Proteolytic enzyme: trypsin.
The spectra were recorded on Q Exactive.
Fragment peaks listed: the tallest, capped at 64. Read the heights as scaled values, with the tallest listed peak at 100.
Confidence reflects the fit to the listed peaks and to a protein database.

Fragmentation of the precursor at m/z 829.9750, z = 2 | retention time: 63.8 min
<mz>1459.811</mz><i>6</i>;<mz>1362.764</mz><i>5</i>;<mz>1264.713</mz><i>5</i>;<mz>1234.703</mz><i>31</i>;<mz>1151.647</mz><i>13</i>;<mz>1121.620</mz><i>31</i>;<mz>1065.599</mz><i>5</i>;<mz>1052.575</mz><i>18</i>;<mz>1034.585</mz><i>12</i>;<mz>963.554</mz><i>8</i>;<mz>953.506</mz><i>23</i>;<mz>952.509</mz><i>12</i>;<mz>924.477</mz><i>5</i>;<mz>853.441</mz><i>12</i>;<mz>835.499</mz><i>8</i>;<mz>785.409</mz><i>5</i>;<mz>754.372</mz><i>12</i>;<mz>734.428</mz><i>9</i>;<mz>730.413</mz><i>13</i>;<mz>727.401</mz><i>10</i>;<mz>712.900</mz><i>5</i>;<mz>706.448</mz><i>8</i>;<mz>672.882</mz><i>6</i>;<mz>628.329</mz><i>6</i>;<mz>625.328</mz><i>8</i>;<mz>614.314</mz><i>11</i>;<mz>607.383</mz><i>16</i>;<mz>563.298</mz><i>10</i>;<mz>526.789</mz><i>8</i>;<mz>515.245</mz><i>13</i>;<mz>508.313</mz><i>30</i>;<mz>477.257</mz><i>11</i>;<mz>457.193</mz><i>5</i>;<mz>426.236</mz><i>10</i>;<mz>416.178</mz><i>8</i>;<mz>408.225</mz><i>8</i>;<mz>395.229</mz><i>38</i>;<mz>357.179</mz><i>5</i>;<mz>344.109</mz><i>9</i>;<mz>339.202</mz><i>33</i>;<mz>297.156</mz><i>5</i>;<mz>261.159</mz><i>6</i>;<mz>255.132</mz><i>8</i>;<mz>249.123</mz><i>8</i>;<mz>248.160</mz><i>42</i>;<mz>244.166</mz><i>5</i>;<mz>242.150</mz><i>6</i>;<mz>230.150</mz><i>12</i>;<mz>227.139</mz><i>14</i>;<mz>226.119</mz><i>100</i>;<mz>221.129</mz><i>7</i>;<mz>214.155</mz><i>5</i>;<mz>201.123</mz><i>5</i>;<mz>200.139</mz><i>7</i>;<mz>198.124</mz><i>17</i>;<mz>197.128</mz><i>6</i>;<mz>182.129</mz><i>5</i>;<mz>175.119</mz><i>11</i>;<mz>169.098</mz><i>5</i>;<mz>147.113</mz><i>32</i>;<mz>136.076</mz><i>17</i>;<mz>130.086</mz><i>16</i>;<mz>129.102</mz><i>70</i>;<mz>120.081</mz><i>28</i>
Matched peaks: y1 (147.113); y2 (248.160); y3 (395.229); y4 (508.313); y5 (607.383); y6 (706.448); y7 (835.499); y8 (963.554); y9 (1034.585); y10 (1121.620); y11 (1234.703); y12 (1362.764); y13 (1459.811); y13^2+ (730.413); b2 (200.139); b9 (953.506); b9^2+ (477.257); b10 (1052.575); b10^2+ (526.789); b11 (1151.647); y1-H2O (129.102); y1-NH3 (130.086); y2-H2O (230.150); y12-H2O^2+ (672.882); b2-H2O (182.129); b4-NH3 (408.225); int. AP (169.098); int. PQ-CO (198.124); int. LS (201.123); int. QL-CO (214.155); int. FT-CO (221.129); int. PQ (226.119); int. QL (242.150); int. FT (249.123); int. LF (261.159); int. APQ (297.156); int. PQL (339.202); int. QEV (357.179); int. SAQE (416.178); int. PQLS (426.236); int. PQLSAQ (625.328); imm. F (120.081)
Best match: KAPQLSAQEVVLFTK
Certainty: 99%
Mods: none
Elemental formula: C76H127N19O22
Monoisotopic mass: 1657.9403 Da
Matched intensity: 79%
Bonds covered: 13 of 14
Measured neutral mass: 1657.935 Da